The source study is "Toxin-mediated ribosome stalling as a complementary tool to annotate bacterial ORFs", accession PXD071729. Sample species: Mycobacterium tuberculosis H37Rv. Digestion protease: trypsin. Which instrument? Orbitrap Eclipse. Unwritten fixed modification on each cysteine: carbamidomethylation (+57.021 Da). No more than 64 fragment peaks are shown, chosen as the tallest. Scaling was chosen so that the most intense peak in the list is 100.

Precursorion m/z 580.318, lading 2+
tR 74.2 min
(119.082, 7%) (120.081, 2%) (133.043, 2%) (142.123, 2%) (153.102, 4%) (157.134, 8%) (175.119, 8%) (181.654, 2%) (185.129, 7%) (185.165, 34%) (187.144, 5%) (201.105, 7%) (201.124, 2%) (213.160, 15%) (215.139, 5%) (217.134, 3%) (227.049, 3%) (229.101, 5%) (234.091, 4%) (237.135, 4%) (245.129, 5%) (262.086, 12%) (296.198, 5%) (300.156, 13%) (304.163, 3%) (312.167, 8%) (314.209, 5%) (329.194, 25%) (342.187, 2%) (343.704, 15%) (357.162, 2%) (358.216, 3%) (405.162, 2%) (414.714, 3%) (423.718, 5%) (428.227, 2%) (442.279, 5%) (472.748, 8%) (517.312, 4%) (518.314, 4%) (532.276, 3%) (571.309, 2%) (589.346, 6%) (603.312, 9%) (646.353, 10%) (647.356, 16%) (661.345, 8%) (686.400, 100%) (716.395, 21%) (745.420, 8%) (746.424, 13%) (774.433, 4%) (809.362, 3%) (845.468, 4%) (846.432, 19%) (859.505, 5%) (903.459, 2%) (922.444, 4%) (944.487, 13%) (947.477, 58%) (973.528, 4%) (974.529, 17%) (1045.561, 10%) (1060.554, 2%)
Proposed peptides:
* VITCPFIPGR [secure, 99%]
Modifications: only the fixed ones
Chemical formula: C53H86N14O13S
Share of listed intensity explained: 59%
Cleavages seen: 8 of 9
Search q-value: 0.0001
Protein: Toxin Rv0299 (Rv0299, O07226)
Position in protein: 35-44
Neutral mass: 1158.621 Da
Stretches of unproven order: P8-G9
Peak annotations:
(119.082, 7%)[?] (120.081, 2%)[F immonium] (133.043, 2%)[C(cam) immonium] (142.123, 2%)[?] (153.102, 4%)[?] (157.134, 8%)[?] (175.119, 8%)[y1] (181.654, 2%)[?] (185.129, 7%)[?] (185.165, 34%)[a2] (187.144, 5%)[int IT-CO] (201.105, 7%)[?] (201.124, 2%)[?] (213.160, 15%)[b2] (215.139, 5%)[int IT] (217.134, 3%)[int PF-CO] (227.049, 3%)[?] (229.101, 5%)[?] (234.091, 4%)[int TC-CO] (237.135, 4%)[?] (245.129, 5%)[int PF] (262.086, 12%)[int TC] (296.198, 5%)[b3-H2O] (300.156, 13%)[?] (304.163, 3%)[?] (312.167, 8%)[y3-NH3] (314.209, 5%)[b3] (329.194, 25%)[y3] (342.187, 2%)[?] (343.704, 15%)[y6++] (357.162, 2%)[?] (358.216, 3%)[int PFI] (405.162, 2%)[int CPF] (414.714, 3%)[?] (423.718, 5%)[y7++] (428.227, 2%)[?] (442.279, 5%)[y4] (472.748, 8%)[?] (517.312, 4%)[?] (518.314, 4%)[?] (532.276, 3%)[?] (571.309, 2%)[precursor-H2O++] (589.346, 6%)[y5] (603.312, 9%)[?] (646.353, 10%)[?] (647.356, 16%)[?] (661.345, 8%)[?] (686.400, 100%)[y6] (716.395, 21%)[?] (745.420, 8%)[?] (746.424, 13%)[?] (774.433, 4%)[?] (809.362, 3%)[?] (845.468, 4%)[?] (846.432, 19%)[y7] (859.505, 5%)[?] (903.459, 2%)[?] (922.444, 4%)[?] (944.487, 13%)[?] (947.477, 58%)[y8] (973.528, 4%)[?] (974.529, 17%)[?] (1045.561, 10%)[?] (1060.554, 2%)[y9]
Probable co-eluting peptide: IADLVEVAATR (2+), giving b2 185.13, b3 300.16, y5 517.31, y6 646.35, y7 745.42, y9 973.53